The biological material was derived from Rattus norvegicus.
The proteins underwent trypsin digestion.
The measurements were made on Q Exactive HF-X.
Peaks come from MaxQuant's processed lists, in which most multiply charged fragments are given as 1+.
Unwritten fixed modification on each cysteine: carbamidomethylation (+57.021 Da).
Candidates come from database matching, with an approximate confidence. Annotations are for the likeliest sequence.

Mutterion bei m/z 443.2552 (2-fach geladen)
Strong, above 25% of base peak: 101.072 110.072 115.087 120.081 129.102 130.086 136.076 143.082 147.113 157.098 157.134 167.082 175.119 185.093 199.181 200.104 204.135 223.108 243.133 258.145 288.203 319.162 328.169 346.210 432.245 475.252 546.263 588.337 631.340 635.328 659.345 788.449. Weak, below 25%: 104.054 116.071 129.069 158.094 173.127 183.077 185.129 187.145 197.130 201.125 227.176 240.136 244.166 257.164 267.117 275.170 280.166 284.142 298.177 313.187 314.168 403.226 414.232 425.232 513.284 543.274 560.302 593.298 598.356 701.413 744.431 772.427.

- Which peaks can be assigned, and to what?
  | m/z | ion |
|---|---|
| 147.113 | y1 |
| 275.170 | y2 |
| 346.210 | y3 |
| 475.252 | y4 |
| 588.337 | y5 |
| 788.449 | y7 |
| 185.093 | b2 |
| 298.177 | b3 |
| 129.102 | y1-H2O |
| 130.086 | y1-NH3 |
| 258.145 | y2-NH3 |
| 167.082 | b2-H2O |
| 280.166 | b3-H2O |
| 157.098 | a2 |
| 101.072 | imm. Q |

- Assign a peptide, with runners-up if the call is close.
  PSILEAQK, 0.99

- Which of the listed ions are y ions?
  y1, y2, y3, y4, y5 and y7.

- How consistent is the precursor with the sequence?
  Calculated m/z 443.2556 implies an error of -1.0 ppm.

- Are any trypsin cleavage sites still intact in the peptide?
  Count: 0.